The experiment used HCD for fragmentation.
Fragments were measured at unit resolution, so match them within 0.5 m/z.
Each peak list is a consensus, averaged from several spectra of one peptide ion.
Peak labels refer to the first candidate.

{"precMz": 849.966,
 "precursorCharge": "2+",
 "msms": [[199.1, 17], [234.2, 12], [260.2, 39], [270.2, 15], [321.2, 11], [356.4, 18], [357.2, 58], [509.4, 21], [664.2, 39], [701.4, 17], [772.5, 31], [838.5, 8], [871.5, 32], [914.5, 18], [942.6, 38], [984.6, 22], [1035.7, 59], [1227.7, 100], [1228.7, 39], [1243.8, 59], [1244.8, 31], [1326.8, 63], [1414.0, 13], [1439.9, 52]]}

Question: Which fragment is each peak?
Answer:
260.2  y2 +IK
1035.7  y9
1243.8  y11 +AH
1414.0  y13 +AV
357.2  b4
942.6  b9
1227.7  b12 +GLD
1326.8  b13 +V
664.2  b13(2+)
1439.9  b14 +L
356.4  y3-17
914.5  a9
509.4  b6-18 or y9-18(2+)
1228.7  b12+i
1244.8  y11+i

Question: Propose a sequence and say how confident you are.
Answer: SPTAVAHFMGLDVLIK (prob. 99%)

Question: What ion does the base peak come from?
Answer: Peak m/z 1227.7 -> b12: the first 12 residues (SPTAVAHFMGLD), charge 1+.